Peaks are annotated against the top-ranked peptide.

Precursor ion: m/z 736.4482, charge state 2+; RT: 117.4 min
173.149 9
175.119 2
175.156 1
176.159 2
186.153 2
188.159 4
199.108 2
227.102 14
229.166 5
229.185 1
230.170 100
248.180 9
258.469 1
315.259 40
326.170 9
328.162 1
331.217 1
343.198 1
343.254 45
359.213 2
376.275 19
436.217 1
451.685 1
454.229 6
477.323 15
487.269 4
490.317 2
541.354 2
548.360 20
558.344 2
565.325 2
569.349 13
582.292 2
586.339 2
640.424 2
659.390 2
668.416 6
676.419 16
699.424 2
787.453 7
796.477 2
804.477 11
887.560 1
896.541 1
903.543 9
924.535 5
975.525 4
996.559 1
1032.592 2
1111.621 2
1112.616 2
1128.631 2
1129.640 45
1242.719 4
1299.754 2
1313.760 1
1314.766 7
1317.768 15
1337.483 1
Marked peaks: 376.275 y1, 477.323 y2, 548.360 y3, 676.419 y4, 804.477 y5, 903.543 y6, 1032.592 y7, 1129.640 y8, 565.325 y8^2, 343.254 b1, 569.349 b3, 668.416 b4, 796.477 b5, 924.535 b6, 659.390 y4-NH3, 787.453 y5-NH3, 1111.621 y8-H2O, 1112.616 y8-NH3, 315.259 a1, 541.354 a3, 640.424 a4, 896.541 a6, 199.108 internal PE-CO, 227.102 internal PE, 326.170 internal PEV, 328.162 internal QQA, 454.229 internal PEVQ, 582.292 internal PEVQQ, 230.170 cleaved tag
Top hit: (tmt)-LPEVQQATK(tmt)
Reliability: 99%
Modifications: a TMT 6/10/11-plex tag on the N-terminus and a TMT 6/10/11-plex tag on K9; Chemical formula: C60[13C]8H116N14[15N]2O19; Calculated monoisotopic mass: 1470.8812 Da; Error: +0.5 ppm; Matched intensity: 81%; Backbone bonds with an ion: 8 of 8; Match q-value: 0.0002; Neutral mass: 1470.882 Da

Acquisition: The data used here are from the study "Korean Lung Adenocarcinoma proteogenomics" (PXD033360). Sample origin: Homo sapiens. Experimental condition: material: lung tissue; clinical group: never-smoker lung adenocarcinoma without EGFR or ALK alteration; extract: tryptic peptides, high-pH reversed-phase fraction, global proteome; fraction: 3. The proteins had been digested by trypsin. The measurements used Q Exactive as the mass spectrometer and HCD for fragmentation.